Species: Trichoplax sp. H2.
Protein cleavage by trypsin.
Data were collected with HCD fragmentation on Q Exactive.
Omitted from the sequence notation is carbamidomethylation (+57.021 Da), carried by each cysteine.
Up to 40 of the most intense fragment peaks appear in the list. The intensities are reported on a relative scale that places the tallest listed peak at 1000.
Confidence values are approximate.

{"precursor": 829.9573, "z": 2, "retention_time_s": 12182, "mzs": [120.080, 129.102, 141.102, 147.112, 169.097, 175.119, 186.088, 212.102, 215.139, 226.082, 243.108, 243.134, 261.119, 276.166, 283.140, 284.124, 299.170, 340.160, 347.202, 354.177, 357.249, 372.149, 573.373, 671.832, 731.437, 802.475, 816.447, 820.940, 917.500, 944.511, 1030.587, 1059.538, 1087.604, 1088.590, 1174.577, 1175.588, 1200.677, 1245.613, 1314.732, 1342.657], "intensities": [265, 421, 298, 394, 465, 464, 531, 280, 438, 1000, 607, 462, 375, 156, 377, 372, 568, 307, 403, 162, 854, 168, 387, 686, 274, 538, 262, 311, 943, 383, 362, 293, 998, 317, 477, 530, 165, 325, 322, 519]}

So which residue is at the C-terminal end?
Arginine (R).

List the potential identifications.
1. VGTSGGLGIDAGTVVVTR - very strong, 99%

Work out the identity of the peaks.
175.12 = y1; 276.17 = y2; 573.37 = y5; 731.44 = y7; 802.48 = y8; 917.50 = y9; 1030.59 = y10; 1087.60 = y11; 1200.68 = y12; 1314.73 = y14; 129.10 = a2; 820.94 = precursor-H2O++

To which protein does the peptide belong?
Nucleoside phosphorylase domain-containing protein (TRIADDRAFT_31186, B3S8H0, Trichoplax adhaerens), residues 125 to 142.

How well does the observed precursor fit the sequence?
With a calculated m/z of 829.9572, the error comes to +0.1 ppm.

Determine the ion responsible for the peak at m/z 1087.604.
The signal at m/z 1087.604 corresponds to y11, namely the last 11 residues (GIDAGTVVVTR), charge 1+.